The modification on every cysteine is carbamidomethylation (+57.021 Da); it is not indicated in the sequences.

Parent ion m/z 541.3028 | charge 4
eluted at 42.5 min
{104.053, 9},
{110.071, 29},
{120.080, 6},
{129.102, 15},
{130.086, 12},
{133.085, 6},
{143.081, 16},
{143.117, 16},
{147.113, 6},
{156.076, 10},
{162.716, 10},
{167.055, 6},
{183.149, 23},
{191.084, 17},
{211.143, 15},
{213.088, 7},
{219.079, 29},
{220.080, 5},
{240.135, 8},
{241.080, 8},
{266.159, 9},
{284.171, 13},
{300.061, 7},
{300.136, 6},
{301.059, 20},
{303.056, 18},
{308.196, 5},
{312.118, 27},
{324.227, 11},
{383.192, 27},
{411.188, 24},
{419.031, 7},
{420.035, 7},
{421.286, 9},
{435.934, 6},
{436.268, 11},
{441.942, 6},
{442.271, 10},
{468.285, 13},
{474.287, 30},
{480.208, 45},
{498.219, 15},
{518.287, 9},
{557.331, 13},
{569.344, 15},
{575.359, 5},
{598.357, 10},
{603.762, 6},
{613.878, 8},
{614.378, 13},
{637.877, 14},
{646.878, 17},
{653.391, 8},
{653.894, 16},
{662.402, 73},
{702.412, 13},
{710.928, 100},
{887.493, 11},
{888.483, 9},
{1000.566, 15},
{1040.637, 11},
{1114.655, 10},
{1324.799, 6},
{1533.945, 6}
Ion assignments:
y1 +K 147.113
y2 +H 284.171
y4 +PH 518.287
y7 +NVR 887.493
y8 +L 1000.566
y9++ +L 557.331
y10++ +L 613.878
y11++ +P 662.402
y11+++ 441.942
y12++ +P 710.928
y12+++ 474.287
y13 +I 1533.945
b2 +(-17.03)-QE 241.080
b3 +A 312.118
b4 +V 411.188
b5 +S 498.219
y1-H2O 129.102
y1-NH3 130.086
y2-H2O 266.159
y11-NH3++ 653.894
y12-NH3++ 702.412
b5-H2O 480.208
a2 213.088
a4 383.192
internal-IP-CO 183.149
internal-SM-CO 191.084
internal-IP 211.143
internal-SM 219.079
internal-IPP 308.196
internal-PLL 324.227
Imm-M 104.053
Imm-H 110.071
Match: (-17.03)-QEAVSMIPPLLLNVRPHHK
Confidence: 0.99
Modifications: cyclisation to pyroglutamate on the N-terminus
Formula: C98H160N28O25S
Share of listed intensity explained: 67%
Bond coverage: 14 of 18
Protein's organism: Homo sapiens
Stretches of unproven order: Q1-E2, N13-R15, P16-H17

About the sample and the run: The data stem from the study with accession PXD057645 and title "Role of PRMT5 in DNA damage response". organism=Homo sapiens. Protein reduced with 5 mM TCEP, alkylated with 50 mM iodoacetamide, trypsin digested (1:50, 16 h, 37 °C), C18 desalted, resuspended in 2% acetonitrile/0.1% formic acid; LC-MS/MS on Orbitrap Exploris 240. Digestion enzyme: trypsin. Instrument: Orbitrap Exploris 240 (fragmentation by HCD).